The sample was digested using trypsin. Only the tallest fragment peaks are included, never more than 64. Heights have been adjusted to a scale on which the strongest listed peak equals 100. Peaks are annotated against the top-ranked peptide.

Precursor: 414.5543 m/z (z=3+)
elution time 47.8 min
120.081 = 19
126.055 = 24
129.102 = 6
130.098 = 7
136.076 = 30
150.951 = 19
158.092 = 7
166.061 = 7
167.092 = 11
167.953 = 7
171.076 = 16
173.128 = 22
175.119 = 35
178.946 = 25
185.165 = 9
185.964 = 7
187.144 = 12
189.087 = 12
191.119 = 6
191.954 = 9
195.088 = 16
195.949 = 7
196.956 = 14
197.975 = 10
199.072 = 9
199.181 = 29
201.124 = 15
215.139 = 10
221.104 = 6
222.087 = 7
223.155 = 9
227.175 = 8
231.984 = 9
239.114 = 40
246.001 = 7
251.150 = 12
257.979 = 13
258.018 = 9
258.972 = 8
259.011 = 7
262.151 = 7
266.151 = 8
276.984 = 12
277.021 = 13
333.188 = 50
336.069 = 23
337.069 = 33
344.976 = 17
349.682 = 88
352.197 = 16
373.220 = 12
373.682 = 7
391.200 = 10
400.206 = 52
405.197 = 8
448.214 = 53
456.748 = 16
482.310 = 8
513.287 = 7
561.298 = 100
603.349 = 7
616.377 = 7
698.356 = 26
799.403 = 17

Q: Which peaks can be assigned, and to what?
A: {"175.12": "y1+ +R", "262.15": "y2+ +S", "333.19": "y3+ +A", "448.21": "y4+ +D", "561.30": "y5+ +L", "698.36": "y6+ +H", "349.68": "y6++", "799.40": "y7+ +T", "400.21": "y7++", "456.75": "y8++ +L", "513.29": "y9++ +L", "158.09": "y1-NH3+", "391.20": "y7-H2O++", "199.07": "b2-H2O+", "189.09": "a2+", "173.13": "internal-SL-CO", "187.14": "internal-LT-CO", "199.18": "internal-LL-CO", "201.12": "internal-SL", "215.14": "internal-LT", "221.10": "internal-TH-H2O", "223.16": "internal-HL-CO", "227.18": "internal-LL", "239.11": "internal-TH", "251.15": "internal-HL", "352.20": "internal-LTH"}

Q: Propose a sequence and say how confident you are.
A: ESLLTHLDASR, secure, 99%

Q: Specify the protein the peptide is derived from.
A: ATP-citrate synthase (PTSG_09520, F2UL87, Salpingoeca rosetta), residues 167 to 177.

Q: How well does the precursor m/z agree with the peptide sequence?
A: From the calculated m/z, 414.5543, an error of -0.1 ppm follows.

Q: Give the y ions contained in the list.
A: y1, y2, y3, y4, y5, y6, y7, y8 and y9.

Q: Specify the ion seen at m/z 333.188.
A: m/z 333.188 is assigned as y3+, that is, the last 3 residues (ASR), charge 1+.